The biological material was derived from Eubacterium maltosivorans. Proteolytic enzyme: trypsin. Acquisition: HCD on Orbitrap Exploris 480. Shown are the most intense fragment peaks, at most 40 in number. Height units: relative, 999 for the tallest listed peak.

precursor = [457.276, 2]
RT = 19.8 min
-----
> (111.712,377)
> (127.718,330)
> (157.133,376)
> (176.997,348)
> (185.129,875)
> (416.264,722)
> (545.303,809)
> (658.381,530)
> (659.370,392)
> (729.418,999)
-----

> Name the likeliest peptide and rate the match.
{"LAALEGAIR": "confident"}

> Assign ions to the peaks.
416.264 = y4, 545.303 = y5, 658.381 = y6, 729.418 = y7, 185.129 = b2, 157.133 = a2